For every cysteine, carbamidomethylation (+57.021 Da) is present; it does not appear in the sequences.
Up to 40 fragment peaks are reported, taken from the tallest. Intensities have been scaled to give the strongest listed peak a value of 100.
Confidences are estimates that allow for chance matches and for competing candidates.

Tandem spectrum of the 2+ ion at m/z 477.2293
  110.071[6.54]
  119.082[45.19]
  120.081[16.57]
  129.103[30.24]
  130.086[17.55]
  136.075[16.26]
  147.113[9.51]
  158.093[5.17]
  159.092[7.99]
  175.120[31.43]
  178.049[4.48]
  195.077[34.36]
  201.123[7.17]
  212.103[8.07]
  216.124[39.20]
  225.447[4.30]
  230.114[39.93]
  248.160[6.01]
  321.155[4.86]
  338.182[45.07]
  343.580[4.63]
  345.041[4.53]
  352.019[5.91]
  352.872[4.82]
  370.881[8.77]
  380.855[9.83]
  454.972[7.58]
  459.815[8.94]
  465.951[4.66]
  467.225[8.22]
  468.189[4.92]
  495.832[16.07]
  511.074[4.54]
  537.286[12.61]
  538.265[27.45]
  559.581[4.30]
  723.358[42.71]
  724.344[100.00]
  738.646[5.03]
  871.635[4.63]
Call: TQWAQ(+0.98)YR (prob. 0.99)
Modifications: deamidation on Q5
Formula: C43H60N12O13
Calculated monoisotopic mass: 952.4403 Da
Error: +3.9 ppm
From protein: Rab GTPase-binding effector protein 1 (RABEP1, Q15276)
Location: 141-147
Organism: Homo sapiens
Measured neutral mass: 952.444 Da
Peak assignments: {"175.120": "y1", "338.182": "y2", "467.225": "y3", "538.265": "y4", "724.344": "y5", "230.114": "b2", "158.093": "y1-NH3", "321.155": "y2-NH3", "212.103": "b2-H2O", "136.075": "Imm-Y", "159.092": "Imm-W"}

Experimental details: The specimen is from Homo sapiens. Enzyme: trypsin. Method used for fragmentation: HCD.